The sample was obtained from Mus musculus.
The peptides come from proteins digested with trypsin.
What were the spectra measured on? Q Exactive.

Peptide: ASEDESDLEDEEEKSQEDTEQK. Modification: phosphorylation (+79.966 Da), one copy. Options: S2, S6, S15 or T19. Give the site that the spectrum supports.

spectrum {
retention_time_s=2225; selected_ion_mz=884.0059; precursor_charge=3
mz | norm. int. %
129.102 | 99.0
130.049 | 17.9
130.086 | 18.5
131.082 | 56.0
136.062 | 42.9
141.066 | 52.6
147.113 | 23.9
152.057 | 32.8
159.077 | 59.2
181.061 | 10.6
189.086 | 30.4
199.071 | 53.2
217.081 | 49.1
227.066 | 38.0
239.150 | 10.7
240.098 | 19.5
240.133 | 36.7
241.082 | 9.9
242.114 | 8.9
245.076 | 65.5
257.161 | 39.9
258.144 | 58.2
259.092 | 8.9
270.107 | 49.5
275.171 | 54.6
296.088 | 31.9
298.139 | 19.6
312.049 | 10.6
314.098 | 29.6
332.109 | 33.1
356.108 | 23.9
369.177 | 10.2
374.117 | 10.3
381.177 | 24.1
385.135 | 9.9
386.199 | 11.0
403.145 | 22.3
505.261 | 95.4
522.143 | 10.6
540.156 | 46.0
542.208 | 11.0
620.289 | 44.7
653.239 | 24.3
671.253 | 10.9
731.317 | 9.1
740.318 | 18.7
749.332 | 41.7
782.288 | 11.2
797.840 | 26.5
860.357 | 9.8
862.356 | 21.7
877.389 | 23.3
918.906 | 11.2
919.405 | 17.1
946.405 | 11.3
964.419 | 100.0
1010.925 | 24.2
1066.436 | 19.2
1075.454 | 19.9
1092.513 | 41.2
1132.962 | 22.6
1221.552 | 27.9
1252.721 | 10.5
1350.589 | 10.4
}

S6 carries the modification: ASEDES[+79.9663]DLEDEEEKSQEDTEQK. b2 at 159.077 and b4 at 403.145 can be matched with the modification on S6, but not with it on S2. Fits S6, not S15: y8 at 964.419, y9 at 1092.513 and y10 at 1221.552. On the basis of y4 at 505.261, y5 at 620.289 and y8 at 964.419, the site that fits is S6, not T19.

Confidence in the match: high
Assigned peaks: 129.102 [y1-18], 130.086 [y1-17], 131.082 [a2], 141.066 [b2-18], 147.113 [y1], 159.077 [b2], 189.086 [internal SE-28], 199.071 [internal SE-18], 217.081 [internal SE], 227.066 [internal ED-18], 241.082 [internal EE-18], 245.076 [internal ED], 257.161 [y2-18], 258.144 [y2-17], 259.092 [internal EE], 270.107 [b3-18], 275.171 [y2], 314.098 [internal SED-18], 332.109 [internal SED], 356.108 [internal EDE-18], 374.117 [internal EDE], 385.135 [b4-18], 386.199 [y3-18], 403.145 [b4], 505.261 [y4], 620.289 [y5], 731.317 [y6-18], 740.318 [y12^2], 749.332 [y6], 797.840 [y13^2], 860.357 [y7-17], 862.356 [y14^2], 877.389 [y7], 918.906 [y15^2], 919.405 [y15^2 13C], 946.405 [y8-18], 964.419 [y8], 1010.925 [y17-98^2], 1075.454 [y18-98^2], 1092.513 [y9], 1132.962 [y19-98^2], 1221.552 [y10], 1350.589 [y11]